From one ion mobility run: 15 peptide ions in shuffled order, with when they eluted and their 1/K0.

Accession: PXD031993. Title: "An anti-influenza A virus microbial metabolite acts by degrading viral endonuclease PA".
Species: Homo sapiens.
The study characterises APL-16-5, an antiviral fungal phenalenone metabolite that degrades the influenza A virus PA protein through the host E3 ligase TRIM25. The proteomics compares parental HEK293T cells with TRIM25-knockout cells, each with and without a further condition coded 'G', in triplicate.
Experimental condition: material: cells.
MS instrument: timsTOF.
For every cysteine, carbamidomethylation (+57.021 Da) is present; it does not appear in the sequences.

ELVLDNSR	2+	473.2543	20.7	0.855
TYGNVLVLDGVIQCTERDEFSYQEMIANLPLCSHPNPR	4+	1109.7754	85.4	1.020
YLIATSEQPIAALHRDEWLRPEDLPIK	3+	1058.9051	67.2	1.157
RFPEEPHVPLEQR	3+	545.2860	30.2	0.877
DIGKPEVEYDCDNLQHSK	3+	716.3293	23.8	0.987
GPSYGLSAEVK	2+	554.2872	26.4	0.882
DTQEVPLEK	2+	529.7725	18.7	0.866
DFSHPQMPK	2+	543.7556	21.4	0.869
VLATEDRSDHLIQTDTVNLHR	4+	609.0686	30.0	0.884
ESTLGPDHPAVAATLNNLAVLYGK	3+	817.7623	71.2	0.948
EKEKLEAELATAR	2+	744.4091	17.3	1.017
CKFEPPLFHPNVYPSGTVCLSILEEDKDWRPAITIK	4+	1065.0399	75.5	1.222
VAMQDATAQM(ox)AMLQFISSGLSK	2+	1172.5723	83.9	1.306
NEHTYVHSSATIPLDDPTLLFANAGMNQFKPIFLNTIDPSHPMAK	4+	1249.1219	82.7	1.304
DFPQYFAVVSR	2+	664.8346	64.9	0.951